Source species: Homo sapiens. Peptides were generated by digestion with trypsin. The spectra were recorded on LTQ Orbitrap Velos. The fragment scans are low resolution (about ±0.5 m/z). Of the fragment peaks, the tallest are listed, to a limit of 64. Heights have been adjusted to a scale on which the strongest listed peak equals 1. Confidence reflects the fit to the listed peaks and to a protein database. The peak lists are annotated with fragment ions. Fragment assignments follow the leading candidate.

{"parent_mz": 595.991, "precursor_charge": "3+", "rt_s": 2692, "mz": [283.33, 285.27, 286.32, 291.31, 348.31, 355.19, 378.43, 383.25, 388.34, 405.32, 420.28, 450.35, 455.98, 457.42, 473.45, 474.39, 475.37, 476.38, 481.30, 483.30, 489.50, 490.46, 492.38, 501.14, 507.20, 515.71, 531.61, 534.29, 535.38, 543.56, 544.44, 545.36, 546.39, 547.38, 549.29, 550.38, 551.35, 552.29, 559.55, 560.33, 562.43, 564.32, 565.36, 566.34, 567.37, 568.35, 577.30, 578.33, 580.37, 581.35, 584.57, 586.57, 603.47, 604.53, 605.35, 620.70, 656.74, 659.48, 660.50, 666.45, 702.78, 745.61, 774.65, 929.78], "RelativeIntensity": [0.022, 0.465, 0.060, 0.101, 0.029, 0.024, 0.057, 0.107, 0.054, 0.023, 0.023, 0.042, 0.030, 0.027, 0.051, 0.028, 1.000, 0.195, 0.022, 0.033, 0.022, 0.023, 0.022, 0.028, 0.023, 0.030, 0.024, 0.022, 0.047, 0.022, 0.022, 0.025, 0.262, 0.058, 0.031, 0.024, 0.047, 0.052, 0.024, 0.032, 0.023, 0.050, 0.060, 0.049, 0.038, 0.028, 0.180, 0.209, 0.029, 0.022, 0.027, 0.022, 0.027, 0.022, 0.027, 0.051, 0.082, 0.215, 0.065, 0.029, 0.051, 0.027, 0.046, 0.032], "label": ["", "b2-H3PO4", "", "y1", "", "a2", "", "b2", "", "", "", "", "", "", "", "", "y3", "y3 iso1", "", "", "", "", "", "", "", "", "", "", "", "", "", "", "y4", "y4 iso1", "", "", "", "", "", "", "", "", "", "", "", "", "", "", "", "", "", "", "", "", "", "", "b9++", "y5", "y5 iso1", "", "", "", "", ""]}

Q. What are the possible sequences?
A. [iTRAQ4plex]-AS[Phospho]PIK[iTRAQ4plex]M[Oxidation]DLAPSK[iTRAQ4plex] - good, 95%

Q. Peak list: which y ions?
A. y1, y3, y4 and y5.

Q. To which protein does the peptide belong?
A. Microtubule-associated protein 4 (MAP4, P27816), residues 357 to 368.